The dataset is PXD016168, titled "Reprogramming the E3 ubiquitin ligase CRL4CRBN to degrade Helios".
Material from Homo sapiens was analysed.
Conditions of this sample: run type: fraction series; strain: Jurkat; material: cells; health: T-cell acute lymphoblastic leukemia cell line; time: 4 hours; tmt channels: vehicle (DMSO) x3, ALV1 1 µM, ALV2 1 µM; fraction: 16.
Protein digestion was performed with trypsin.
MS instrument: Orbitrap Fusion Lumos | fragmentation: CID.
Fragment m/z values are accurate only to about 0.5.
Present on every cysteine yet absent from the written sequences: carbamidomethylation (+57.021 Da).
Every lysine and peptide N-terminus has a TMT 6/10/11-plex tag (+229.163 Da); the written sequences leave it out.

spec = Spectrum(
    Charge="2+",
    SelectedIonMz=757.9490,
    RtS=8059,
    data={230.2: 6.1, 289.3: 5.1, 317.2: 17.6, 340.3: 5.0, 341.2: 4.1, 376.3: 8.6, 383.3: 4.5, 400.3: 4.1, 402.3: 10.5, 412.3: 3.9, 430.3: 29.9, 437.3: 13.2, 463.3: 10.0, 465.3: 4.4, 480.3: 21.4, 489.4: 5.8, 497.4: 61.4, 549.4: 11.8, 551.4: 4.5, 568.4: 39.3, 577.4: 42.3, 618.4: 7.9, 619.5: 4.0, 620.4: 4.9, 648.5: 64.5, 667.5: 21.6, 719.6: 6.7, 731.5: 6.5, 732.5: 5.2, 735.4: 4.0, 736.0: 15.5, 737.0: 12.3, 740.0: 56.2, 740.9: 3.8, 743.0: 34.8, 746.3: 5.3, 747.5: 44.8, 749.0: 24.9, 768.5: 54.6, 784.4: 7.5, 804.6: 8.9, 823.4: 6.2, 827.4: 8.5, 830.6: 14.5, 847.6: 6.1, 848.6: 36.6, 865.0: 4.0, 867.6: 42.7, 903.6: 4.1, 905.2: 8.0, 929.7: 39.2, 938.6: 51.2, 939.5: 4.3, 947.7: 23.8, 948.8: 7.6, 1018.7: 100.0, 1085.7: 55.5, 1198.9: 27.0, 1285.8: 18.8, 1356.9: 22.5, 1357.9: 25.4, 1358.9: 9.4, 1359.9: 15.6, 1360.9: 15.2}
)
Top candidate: SLFAVTVAPPGAR
Confidence: high
Alternative assignments: nothing close
PTMs: only the fixed ones
Calculated mass: 1513.8820 Da
Cleavages seen: 9 of 12
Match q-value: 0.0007
Source protein: Heterogeneous nuclear ribonucleoprotein U (HNRNPU, Q00839)
Protein positions: 192-204
Ions assigned:
400.3 y(4)
497.4 y(5)
568.4 y(6)
667.5 y(7)
768.5 y(8)
867.6 y(9)
938.6 y(10)
1085.7 y(11)
1198.9 y(12)
317.2 b(1)
430.3 b(2)
577.4 b(3)
648.5 b(4)
747.5 b(5)
848.6 b(6)
947.7 b(7)
1018.7 b(8)
383.3 y(4)-NH3
480.3 y(5)-NH3
551.4 y(6)-NH3
412.3 b(2)-H2O
830.6 b(6)-H2O
929.7 b(7)-H2O
289.3 a(1)
402.3 a(2)
549.4 a(3)
620.4 a(4)
719.6 a(5)
749.0 p-H2O²⁺
939.5 y(10)+i
948.8 b(7)+i